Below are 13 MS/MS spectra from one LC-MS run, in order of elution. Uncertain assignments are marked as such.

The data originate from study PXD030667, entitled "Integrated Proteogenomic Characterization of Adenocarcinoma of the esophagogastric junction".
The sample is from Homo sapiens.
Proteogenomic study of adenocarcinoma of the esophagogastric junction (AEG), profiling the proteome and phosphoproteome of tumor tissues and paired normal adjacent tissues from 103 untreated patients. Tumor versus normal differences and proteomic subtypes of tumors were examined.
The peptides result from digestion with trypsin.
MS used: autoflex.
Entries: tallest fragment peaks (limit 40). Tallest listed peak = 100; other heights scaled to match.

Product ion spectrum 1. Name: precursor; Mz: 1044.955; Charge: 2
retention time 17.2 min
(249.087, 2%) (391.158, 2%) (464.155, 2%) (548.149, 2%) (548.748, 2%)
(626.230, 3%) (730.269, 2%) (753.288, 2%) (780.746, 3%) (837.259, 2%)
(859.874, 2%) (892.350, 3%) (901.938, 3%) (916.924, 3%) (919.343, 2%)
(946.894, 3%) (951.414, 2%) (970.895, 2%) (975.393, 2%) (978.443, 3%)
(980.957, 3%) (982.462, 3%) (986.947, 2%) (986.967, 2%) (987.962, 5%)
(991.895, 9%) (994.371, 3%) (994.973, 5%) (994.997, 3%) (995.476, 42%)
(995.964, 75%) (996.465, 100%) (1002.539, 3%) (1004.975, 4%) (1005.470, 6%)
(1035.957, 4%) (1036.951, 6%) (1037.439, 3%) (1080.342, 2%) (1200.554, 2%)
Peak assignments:
753.288 b7
916.924 y19-H3PO4++
995.964 parent-H3PO4++
1035.957 parent-H2O++
996.465 parent-H3PO4++ isotope
What it could be:
#1 TGSRPSS(ph)HGGGGPAAAEEEVR | 0.20
#2 TGSRPS(ph)SHGGGGPAAAEEEVR | 0.15
#3 TGS(ph)RPSSHGGGGPAAAEEEVR | 0.15
#4 T(ph)GSRPSSHGGGGPAAAEEEVR | 0.05
#5 anything else | 0.45
The doubt is over which residue is modified.
Precursor neutral mass: 2087.895 Da

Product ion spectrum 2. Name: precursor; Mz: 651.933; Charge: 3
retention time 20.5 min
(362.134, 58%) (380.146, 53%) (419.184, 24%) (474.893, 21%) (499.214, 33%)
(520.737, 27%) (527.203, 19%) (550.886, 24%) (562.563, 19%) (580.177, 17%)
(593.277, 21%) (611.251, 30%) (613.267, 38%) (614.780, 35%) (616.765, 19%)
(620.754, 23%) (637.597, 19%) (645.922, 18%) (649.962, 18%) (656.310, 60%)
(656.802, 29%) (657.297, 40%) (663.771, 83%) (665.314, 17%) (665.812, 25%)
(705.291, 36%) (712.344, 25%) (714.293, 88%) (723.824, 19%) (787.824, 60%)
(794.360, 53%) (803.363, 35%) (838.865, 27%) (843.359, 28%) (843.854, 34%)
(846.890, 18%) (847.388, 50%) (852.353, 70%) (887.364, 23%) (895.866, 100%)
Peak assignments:
712.344 y6
663.771 y12++
714.293 y13++
787.824 y14++
852.353 y15++
895.866 y16++
380.146 b3
527.203 b4
520.737 y10-H3PO4++
611.251 y11-H2O++
614.780 y12-H3PO4++
665.314 y13-H3PO4++
705.291 y13-H2O++
803.363 y15-H3PO4++
843.359 y15-H2O++
843.854 y15-NH3++
846.890 y16-H3PO4++
887.364 y16-NH3++
362.134 b3-H2O
499.214 a4
645.922 parent-H2O+++
665.812 y13-H3PO4++ isotope
What it could be:
#1 YSEFTSTTS(ph)GTGHNQTR | 0.35
#2 YSEFTSTT(ph)SGTGHNQTR | 0.20
#3 YSEFTSTTSGT(ph)GHNQTR | 0.15
#4 YSEFTS(ph)TTSGTGHNQTR | 0.10
#5 anything else | 0.20
The doubt is over which residue is modified.
Precursor neutral mass: 1952.777 Da

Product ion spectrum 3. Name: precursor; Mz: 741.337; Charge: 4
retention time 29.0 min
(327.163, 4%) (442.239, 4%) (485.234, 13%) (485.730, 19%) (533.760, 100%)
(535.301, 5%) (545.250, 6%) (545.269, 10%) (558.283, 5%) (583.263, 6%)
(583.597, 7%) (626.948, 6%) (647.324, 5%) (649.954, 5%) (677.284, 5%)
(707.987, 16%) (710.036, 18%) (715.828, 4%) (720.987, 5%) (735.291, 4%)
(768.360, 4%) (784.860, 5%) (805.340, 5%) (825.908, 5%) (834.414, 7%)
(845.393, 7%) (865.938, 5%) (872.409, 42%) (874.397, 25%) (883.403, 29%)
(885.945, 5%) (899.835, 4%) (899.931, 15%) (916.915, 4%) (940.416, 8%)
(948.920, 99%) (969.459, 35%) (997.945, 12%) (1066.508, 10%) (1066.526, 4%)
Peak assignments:
545.269 y5
872.409 y8
969.459 y9
485.234 y9++
1066.508 y10
533.760 y10++
883.403 b15++
948.920 b16++
558.283 b10-H3PO4++
834.414 b15-H3PO4++
874.397 b15-H2O++
899.931 b16-H3PO4++
940.416 b16-NH3++
What it could be:
#1 S(ph)PRPQQDPARPQEPTMPPPETPSEGR | 0.60
#2 anything else | 0.40
Precursor neutral mass: 2961.319 Da

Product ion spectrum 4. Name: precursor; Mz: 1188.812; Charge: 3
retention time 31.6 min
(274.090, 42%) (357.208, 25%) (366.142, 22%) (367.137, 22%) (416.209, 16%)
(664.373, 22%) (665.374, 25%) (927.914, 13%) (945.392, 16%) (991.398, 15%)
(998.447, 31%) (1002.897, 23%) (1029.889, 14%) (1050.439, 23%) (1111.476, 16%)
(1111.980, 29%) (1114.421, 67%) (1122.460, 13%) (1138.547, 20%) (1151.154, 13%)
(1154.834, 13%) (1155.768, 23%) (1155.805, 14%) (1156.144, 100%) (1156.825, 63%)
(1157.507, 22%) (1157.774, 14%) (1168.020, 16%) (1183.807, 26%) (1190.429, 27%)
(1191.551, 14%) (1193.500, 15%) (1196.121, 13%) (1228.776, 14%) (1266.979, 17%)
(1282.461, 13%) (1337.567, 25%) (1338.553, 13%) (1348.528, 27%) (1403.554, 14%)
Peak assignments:
416.209 y4
991.398 y9
357.208 b3
664.373 b6
1156.144 parent-H3PO4+++
What it could be:
#1 LKDLGHPVEEEDELES(ph)GDQEDEDDESEDPGK | 0.30
#2 LKDLGHPVEEEDELESGDQEDEDDES(ph)EDPGK | 0.30
#3 anything else | 0.40
The doubt is over which residue is modified.
Precursor neutral mass: 3563.414 Da

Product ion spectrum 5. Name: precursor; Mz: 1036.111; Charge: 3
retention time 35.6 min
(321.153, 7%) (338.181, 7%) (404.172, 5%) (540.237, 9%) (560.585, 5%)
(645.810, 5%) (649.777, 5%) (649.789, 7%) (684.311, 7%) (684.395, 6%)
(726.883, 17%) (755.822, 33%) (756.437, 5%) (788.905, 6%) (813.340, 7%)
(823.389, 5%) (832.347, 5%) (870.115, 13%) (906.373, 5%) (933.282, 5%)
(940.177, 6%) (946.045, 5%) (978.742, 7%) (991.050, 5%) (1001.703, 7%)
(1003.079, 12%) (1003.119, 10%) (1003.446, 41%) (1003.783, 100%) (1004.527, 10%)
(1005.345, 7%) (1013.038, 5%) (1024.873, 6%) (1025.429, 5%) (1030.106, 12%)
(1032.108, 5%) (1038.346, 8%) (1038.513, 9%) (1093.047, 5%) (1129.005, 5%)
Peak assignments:
338.181 y2
540.237 y4
649.789 y11++
755.822 y13++
813.340 y14++
321.153 y2-NH3
1003.446 parent-H3PO4+++
1030.106 parent-H2O+++
1003.783 parent-H3PO4+++ isotope
What it could be:
#1 KPLPTAAAQC(cam)S(ph)FEDPDSAVDDRDSDYR | 0.35
#2 KPLPT(ph)AAAQC(cam)SFEDPDSAVDDRDSDYR | 0.25
#3 anything else | 0.40
The doubt is over which residue is modified.
Precursor neutral mass: 3105.311 Da

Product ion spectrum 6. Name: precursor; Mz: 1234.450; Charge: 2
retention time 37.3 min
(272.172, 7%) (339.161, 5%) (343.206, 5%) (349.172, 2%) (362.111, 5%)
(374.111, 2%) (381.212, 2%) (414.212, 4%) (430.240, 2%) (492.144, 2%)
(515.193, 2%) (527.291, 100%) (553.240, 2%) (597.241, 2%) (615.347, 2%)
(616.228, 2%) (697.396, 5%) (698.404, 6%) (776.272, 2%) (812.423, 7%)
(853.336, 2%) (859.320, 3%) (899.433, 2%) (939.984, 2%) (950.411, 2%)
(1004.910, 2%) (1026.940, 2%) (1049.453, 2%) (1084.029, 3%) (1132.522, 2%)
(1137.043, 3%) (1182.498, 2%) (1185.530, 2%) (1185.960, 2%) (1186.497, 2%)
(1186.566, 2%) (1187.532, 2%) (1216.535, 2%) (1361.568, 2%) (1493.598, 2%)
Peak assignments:
272.172 y2
343.206 y3
430.240 y4
527.291 y5
697.396 y7
812.423 y8
362.111 b3
1004.910 y19-H3PO4++
515.193 b5-NH3
859.320 b8-H2O
What it could be:
#1 SNC(cam)LGTDEDS(ph)QDSS(ph)DGIPSAPR | 0.30
#2 SNC(cam)LGTDEDS(ph)QDS(ph)SDGIPSAPR | 0.25
#3 SNC(cam)LGTDEDSQDS(ph)S(ph)DGIPSAPR | 0.20
#4 anything else | 0.25
The doubt is over which residue is modified.
Precursor neutral mass: 2466.885 Da

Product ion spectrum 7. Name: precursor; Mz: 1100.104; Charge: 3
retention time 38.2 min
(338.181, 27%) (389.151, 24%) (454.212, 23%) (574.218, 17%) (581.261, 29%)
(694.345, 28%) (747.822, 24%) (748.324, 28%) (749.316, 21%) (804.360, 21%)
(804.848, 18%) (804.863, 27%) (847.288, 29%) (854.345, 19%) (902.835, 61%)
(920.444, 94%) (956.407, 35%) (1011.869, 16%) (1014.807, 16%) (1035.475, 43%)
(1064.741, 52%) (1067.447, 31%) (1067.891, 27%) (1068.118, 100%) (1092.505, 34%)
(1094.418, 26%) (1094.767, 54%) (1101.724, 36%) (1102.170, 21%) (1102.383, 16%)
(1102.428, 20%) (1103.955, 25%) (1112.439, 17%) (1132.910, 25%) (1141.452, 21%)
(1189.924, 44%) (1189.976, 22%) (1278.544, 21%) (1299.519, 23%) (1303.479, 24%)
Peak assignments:
338.181 y2
581.261 y4
694.345 y5
920.444 y7
1035.475 y8
1278.544 y10
747.822 y12++
804.360 y13++
1112.439 y18++
389.151 b3
574.218 b5
902.835 b15++
1067.891 b18++
1189.924 b20++
1067.447 parent-H3PO4+++
1094.418 parent-NH3+++
748.324 y12++ isotope
804.863 y13++ isotope
What it could be:
#1 C(cam)EVNAEDKENSGDY(ph)ISENEDPELQDYR | 0.45
#2 C(cam)EVNAEDKENS(ph)GDYISENEDPELQDYR | 0.25
#3 C(cam)EVNAEDKENSGDYIS(ph)ENEDPELQDYR | 0.20
The doubt is over which residue is modified.
Precursor neutral mass: 3297.290 Da

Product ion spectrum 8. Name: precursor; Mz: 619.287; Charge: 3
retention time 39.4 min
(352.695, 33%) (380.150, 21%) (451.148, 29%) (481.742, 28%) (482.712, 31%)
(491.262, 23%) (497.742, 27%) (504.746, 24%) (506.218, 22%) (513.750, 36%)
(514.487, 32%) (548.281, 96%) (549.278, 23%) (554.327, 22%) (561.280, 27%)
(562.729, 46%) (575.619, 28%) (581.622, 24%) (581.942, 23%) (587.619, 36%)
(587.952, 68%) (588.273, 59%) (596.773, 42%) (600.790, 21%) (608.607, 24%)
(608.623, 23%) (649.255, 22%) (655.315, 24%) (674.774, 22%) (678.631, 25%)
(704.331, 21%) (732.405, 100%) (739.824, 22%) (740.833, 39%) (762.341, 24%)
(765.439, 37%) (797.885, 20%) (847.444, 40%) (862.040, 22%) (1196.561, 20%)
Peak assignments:
548.281 y5
732.405 y7
762.341 b14++
513.750 b9-H3PO4++
What it could be:
#1 KHLFS(ph)STENLAAGSWK | 0.20
#2 KHLFSS(ph)TENLAAGSWK | 0.20
#3 KHLFSST(ph)ENLAAGSWK | 0.15
#4 anything else | 0.45
The doubt is over which residue is modified.
Precursor neutral mass: 1854.839 Da

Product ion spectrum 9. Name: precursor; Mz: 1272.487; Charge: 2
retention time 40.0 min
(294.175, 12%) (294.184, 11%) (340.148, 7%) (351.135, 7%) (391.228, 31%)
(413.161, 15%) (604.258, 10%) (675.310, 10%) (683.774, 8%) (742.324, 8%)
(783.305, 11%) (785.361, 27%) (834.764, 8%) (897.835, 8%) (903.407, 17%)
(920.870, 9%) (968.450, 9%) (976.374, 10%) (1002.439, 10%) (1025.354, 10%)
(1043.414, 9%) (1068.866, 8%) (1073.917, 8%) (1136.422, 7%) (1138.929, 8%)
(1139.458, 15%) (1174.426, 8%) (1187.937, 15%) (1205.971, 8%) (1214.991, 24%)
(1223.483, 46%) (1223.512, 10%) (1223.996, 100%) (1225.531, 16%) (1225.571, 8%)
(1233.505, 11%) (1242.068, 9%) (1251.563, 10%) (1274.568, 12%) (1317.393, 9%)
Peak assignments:
294.184 y2
391.228 y3
785.361 y6
1025.354 b9
920.870 y16-H3PO4++
675.310 b7-H3PO4
1068.866 b19-NH3++
1223.512 parent-H3PO4++
What it could be:
#1 AVSGYQS(ph)HDDSSDNSEC(cam)SFPFK | 0.30
#2 AVSGYQSHDDSS(ph)DNSEC(cam)SFPFK | 0.20
#3 AVSGYQSHDDS(ph)SDNSEC(cam)SFPFK | 0.15
#4 AVSGYQSHDDSSDNS(ph)EC(cam)SFPFK | 0.10
#5 anything else | 0.25
The doubt is over which residue is modified.
Precursor neutral mass: 2542.959 Da

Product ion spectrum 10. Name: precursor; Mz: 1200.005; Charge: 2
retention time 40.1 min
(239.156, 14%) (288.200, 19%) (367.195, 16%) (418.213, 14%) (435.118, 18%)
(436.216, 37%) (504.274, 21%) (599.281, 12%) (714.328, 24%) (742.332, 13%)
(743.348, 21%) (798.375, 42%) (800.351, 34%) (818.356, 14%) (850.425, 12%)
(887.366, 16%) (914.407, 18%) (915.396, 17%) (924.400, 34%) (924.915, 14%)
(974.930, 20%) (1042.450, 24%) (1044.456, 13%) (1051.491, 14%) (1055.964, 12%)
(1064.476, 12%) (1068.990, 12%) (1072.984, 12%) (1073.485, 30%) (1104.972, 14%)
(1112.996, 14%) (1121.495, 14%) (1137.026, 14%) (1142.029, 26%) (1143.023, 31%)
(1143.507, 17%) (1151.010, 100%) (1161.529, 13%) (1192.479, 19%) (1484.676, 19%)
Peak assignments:
288.200 y2
504.274 y4
798.375 y6
1042.450 y8
742.332 y12++
924.400 y15++
1072.984 y18++
915.396 y15-H2O++
1064.476 y18-NH3++
818.356 b8-H3PO4
1151.010 parent-H3PO4++
1073.485 y18++ isotope
What it could be:
#1 SS(ph)PTVYNSPTDKEDYMTDLR | 0.55
#2 S(ph)SPTVYNSPTDKEDYMTDLR | 0.30
#3 anything else | 0.15
The doubt is over which residue is modified.
Precursor neutral mass: 2397.995 Da

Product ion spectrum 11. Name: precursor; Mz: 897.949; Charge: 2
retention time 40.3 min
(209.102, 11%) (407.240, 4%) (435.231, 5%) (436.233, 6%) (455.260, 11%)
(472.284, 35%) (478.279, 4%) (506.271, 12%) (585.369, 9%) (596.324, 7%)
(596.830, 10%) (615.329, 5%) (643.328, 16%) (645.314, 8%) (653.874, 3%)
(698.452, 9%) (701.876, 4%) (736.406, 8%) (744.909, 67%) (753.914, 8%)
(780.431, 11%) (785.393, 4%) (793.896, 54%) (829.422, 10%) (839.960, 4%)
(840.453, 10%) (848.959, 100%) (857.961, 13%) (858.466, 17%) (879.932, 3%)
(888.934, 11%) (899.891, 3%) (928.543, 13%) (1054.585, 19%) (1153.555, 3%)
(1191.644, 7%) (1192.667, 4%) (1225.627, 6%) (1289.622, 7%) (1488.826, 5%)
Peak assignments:
472.284 y4
585.369 y5
698.452 y6
928.543 y8
1289.622 y11
645.314 y11++
793.896 y14++
829.422 y15++
209.102 b2
506.271 b5
643.328 b6
455.260 y4-NH3
1054.585 y10-H3PO4
1191.644 y11-H3PO4
596.324 y11-H3PO4++
744.909 y14-H3PO4++
780.431 y15-H3PO4++
1225.627 b12-H3PO4
615.329 a6
848.959 parent-H3PO4++
888.934 parent-H2O++
435.231 int PSLH
What it could be:
#1 HAPSLHGS(ph)TELLPLSR | 0.98
Precursor neutral mass: 1793.883 Da

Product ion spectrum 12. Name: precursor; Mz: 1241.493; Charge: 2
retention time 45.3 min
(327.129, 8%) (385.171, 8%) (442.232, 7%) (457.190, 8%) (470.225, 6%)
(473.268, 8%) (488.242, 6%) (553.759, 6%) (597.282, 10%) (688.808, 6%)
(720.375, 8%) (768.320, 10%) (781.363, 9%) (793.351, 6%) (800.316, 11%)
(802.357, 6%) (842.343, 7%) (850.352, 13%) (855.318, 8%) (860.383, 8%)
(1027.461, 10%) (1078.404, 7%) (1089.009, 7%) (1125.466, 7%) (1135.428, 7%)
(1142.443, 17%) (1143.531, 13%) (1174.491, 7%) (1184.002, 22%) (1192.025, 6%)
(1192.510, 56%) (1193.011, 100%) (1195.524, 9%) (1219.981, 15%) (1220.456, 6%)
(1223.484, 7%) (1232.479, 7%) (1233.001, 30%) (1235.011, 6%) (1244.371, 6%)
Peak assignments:
597.282 y4
1142.443 y18++
457.190 b4
800.316 b7
842.343 y6-NH3
850.352 y14-H3PO4++
1192.510 parent-H3PO4++
1232.479 parent-H2O++
1233.001 parent-NH3++
1193.011 parent-H3PO4++ isotope
What it could be:
#1 TPEELDDSDFETEDFDVRS(ph)R | 0.90
Precursor neutral mass: 2480.971 Da

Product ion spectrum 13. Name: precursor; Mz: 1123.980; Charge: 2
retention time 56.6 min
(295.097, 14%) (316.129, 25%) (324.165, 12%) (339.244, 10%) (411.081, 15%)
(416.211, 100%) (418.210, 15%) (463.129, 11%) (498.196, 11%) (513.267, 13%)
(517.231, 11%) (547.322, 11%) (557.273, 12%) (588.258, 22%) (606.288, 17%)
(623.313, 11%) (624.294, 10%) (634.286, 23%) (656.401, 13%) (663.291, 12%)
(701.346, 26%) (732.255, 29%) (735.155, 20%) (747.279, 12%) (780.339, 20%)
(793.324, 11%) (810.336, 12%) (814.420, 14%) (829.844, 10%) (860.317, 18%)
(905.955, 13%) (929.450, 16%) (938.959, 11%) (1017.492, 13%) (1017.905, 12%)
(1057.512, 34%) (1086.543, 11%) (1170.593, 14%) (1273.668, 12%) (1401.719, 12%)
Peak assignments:
416.211 y4
588.258 y6
701.346 y7
814.420 y8
929.450 y9
1057.512 y10
1170.593 y11
735.155 b6
411.081 b4-H3PO4
What it could be:
#1 S(ph)SSS(ph)PELQTLQDILGDPGDK | 0.30
#2 SSS(ph)S(ph)PELQTLQDILGDPGDK | 0.20
#3 SS(ph)SS(ph)PELQTLQDILGDPGDK | 0.20
#4 S(ph)SS(ph)SPELQTLQDILGDPGDK | 0.05
#5 anything else | 0.25
The doubt is over which residue is modified.
Precursor neutral mass: 2245.945 Da